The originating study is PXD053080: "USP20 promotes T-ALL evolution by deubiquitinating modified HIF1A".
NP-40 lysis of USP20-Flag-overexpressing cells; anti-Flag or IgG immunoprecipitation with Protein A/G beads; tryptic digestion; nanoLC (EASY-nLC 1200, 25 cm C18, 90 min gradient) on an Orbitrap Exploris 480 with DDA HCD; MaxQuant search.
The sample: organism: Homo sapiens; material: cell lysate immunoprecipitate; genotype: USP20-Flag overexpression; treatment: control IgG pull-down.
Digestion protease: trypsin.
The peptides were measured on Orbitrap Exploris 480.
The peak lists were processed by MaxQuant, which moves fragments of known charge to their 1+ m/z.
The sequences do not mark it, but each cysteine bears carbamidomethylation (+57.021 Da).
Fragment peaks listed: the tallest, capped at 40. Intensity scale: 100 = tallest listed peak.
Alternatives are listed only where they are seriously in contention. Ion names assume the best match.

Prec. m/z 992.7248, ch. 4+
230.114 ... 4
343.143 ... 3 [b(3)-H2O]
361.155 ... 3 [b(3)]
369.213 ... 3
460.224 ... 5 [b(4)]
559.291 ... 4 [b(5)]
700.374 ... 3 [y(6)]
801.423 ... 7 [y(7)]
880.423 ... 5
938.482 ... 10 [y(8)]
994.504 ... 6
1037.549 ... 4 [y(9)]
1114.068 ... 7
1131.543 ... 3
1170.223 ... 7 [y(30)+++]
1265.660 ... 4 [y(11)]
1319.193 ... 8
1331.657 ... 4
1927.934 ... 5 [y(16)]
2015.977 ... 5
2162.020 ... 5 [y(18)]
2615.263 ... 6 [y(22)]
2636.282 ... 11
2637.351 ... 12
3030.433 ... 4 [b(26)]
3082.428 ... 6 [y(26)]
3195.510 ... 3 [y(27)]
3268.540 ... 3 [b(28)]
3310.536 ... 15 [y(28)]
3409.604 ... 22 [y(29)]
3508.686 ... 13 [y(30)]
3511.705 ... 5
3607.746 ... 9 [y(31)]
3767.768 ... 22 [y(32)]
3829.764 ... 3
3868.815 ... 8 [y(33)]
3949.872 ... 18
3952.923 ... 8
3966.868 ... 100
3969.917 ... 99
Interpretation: VTCVVVDISKDDPEVQFSWFVDDVEVHTAQTQPR plus a sodium ion in place of a proton (+21.982 Da), site not determined
Confidence: uncertain, 40%
Neutral mass: 3966.870 Da